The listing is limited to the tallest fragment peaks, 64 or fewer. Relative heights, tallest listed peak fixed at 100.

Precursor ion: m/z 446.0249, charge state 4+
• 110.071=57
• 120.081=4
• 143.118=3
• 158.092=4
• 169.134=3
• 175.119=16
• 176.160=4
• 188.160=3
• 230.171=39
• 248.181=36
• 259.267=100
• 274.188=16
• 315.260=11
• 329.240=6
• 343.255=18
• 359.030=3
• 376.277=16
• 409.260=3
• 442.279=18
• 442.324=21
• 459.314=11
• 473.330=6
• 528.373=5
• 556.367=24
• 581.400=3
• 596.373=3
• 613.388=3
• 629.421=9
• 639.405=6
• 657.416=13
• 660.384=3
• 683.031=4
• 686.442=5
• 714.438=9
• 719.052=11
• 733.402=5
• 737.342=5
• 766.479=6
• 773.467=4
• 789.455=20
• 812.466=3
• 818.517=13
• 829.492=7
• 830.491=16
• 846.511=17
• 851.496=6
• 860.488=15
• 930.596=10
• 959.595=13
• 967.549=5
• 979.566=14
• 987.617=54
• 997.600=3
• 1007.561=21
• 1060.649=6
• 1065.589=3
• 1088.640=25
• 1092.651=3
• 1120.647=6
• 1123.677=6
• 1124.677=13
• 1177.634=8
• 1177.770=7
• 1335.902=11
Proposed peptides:
1) (+229.16)-IVNTHGIK(+229.16)GEVR - 99%
Share of listed intensity explained: 40%
Bonds covered: 9 of 11
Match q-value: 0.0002
From protein: Ribosome maturation factor RimM (rimM, O31740)
Location: 11-22
Taxon: Bacillus subtilis
Observed mass: 1780.070 Da
Order taken from the database: K8-E10
Assigned peaks: {"H immonium": 110.071, "y1-NH3": 158.092, "y1": 175.119, "intact tag": 230.171, "y2": 274.188, "a1": 315.260, "b1": 343.255, "y5 2+": 409.260, "b2": 442.324, "a3": 528.373, "b3": 556.367, "a4": 629.421, "b4-H2O": 639.405, "b4": 657.416, "b6": 851.496, "y6": 930.596, "y7": 987.617, "y8": 1124.677}

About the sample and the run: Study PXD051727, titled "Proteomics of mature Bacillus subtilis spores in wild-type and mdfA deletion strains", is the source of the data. Sample from Bacillus subtilis PY79. Recorded for this sample: strain: PY79; material: mature spores; extract: high pH reversed-phase peptide fraction; fraction: 7. Enzyme used for proteolysis: trypsin. Spectra were acquired on Orbitrap Fusion.